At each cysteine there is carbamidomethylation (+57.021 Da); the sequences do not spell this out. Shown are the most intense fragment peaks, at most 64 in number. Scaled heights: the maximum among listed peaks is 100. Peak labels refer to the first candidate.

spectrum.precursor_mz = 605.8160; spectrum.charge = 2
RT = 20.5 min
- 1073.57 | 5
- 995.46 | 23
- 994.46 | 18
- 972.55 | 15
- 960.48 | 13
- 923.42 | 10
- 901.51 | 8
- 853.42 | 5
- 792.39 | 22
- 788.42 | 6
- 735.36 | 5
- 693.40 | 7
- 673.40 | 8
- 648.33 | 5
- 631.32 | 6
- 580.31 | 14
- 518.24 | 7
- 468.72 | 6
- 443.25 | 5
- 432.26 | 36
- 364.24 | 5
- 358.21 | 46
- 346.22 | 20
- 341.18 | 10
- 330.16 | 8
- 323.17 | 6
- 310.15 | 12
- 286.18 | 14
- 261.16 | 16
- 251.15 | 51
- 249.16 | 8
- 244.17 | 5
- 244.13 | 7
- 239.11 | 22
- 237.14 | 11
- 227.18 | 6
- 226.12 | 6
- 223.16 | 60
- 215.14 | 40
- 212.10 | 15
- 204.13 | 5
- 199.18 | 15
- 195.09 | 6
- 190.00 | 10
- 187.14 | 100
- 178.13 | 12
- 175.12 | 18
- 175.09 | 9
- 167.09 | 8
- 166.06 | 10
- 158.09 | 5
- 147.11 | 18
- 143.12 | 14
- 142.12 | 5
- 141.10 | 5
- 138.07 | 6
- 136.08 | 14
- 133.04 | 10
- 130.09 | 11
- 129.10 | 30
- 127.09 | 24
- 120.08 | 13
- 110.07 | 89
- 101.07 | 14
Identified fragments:
imm H	110.07
a2	223.16
b2	251.15
y3	358.21
y1-H2O	129.10
b3-H2O	346.22
y1	147.11
y2	261.16
b5	580.31
y8	960.48
y1-NH3	130.09
imm C(cam)	133.04
y3-NH3	341.18
internal LTD	330.16
b6	693.40
y4	518.24
y2-NH3	244.13
y5	631.32
y9	1073.57
b7	853.42
internal LLTD	443.25
b3	364.24
Leading candidate: HLLTDLCPNK
Confidence: 0.99
PTMs: only the fixed ones
Calculated mass: 1209.6176 Da
Share of listed intensity explained: 42%
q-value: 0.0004
Measured neutral mass: 1209.617 Da
Order not shown by the fragments: T4-D5
Another precursor seems to contribute: TIAMGSTDGLSR (2+, m/z 604.80): y1 175.12, b2 215.14, b3 286.18, y4 432.26, y6 648.33, y7 735.36, y8 792.39, y9 923.42, y10 994.46

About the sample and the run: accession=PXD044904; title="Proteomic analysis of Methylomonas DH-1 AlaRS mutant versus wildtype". The sample under study is from Methylomonas sp. Conditions of this sample: strain: DH-1; material: cells; medium: nitrate mineral salts medium with 20% methane. Digestion: trypsin. The instrument in this experiment was Q Exactive Plus; ions were fragmented by HCD.